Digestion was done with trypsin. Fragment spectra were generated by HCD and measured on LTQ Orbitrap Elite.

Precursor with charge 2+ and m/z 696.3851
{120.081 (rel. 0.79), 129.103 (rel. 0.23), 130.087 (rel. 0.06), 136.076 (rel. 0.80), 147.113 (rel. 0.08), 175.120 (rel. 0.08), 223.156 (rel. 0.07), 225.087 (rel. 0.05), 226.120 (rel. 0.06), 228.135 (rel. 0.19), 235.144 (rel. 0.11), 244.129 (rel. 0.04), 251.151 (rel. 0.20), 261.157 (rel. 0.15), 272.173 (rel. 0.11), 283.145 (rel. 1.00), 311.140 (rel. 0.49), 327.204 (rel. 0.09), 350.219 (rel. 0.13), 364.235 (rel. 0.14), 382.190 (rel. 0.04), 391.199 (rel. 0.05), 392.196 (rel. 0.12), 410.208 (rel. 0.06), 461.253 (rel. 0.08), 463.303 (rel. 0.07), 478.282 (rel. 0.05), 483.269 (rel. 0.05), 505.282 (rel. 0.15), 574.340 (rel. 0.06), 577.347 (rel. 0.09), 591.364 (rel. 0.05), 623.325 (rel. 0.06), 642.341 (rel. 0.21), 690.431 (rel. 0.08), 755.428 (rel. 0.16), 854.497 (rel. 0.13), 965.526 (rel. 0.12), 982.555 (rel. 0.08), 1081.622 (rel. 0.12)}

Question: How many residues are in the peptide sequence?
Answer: 11 amino acid residues.

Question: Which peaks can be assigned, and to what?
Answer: y1+ 147.113 | y2+ 261.157 | y3+ 392.196 | y4+ 505.282 | y5+ 642.341 | y6+ 755.428 | y7+ 854.497 | y8+ 982.555 | y9+ 1081.622 | b2+ 311.140 | b3+ 410.208 | b10++ 623.325 | y1-H2O+ 129.103 | y1-NH3+ 130.087 | y2-NH3+ 244.129 | y8-NH3+ 965.526 | y8-NH3++ 483.269 | a2+ 283.145 | internal LH-CO 223.156 | internal VQ 228.135 | internal LH 251.151 | internal VQV 327.204 | internal VLH 350.219 | internal LHL 364.235 | internal HLM 382.190 | internal YVQ 391.199 | internal VLHL 463.303 | internal QVLH 478.282 | immonium F 120.081 | immonium Y 136.076

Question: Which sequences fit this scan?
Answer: FYVQVLHLMNK
Certainty: 0.90
Runners-up: -

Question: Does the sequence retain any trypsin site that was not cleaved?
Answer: The peptide contains none.

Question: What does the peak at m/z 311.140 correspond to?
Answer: Assignment for m/z 311.140: b2+, i.e. the first 2 residues (FY), charge 1+.